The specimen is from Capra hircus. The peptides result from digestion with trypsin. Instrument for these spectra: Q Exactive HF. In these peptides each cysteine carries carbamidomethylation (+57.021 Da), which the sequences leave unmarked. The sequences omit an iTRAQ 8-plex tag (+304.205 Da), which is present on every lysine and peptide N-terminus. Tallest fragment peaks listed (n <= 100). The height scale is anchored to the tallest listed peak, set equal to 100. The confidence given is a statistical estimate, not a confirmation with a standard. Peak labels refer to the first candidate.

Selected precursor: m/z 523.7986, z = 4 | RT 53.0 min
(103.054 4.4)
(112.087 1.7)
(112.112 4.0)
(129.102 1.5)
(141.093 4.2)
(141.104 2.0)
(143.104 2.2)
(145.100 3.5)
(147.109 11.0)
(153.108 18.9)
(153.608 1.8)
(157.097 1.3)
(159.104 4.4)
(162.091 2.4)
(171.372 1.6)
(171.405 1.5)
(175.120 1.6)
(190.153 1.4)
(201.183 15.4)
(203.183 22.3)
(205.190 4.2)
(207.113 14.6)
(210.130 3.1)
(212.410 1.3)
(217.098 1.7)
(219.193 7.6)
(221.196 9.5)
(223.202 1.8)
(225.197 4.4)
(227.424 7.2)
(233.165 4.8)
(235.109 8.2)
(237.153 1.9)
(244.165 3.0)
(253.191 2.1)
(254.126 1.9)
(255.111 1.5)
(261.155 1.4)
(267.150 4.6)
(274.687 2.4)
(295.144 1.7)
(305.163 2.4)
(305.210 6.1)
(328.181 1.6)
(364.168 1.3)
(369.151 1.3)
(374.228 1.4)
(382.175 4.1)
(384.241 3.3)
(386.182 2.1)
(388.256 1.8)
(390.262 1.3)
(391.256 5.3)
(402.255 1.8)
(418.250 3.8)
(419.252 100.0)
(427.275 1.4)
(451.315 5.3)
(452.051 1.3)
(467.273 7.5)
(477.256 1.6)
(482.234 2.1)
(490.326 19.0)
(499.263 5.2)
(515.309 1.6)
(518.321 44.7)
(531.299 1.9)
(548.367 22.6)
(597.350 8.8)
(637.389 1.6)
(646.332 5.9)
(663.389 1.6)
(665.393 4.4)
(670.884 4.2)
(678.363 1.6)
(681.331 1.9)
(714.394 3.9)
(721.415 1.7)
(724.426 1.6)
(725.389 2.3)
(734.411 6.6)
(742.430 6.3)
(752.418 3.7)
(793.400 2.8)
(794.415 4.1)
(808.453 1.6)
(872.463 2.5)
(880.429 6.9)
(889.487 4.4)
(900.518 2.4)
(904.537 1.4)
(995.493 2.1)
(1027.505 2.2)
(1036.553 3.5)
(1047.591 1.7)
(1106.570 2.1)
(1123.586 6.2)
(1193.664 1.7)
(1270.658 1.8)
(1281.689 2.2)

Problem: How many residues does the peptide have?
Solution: The peptide has 12 residues.

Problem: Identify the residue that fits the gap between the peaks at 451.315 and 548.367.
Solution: Taking the difference yields 97.052, in agreement with proline (P), residue mass 97.053.

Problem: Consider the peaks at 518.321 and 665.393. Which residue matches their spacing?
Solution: The residue matching the gap of 147.072 is phenylalanine (F), residue mass 147.068.

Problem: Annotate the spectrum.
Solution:
451.315 y1 +K
548.367 y2 +P
274.687 y2 2+
663.389 y3 +D
467.273 y5 2+ +NR
597.350 y7 2+ +FL
670.884 y8 2+ +F
714.394 y9 2+ +S
419.252 b1 +N
518.321 b2 +V
665.393 b3 +F
752.418 b4 +S
734.411 b4-H2O
391.256 a1
490.326 a2
637.389 a3
724.426 a4
295.144 internal FF
382.175 internal FSF
531.299 internal FLNR
112.087 Imm-R-NH3
305.210 cleaved tag

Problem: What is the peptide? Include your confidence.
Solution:
- NVFSFFLNRDPK (99%)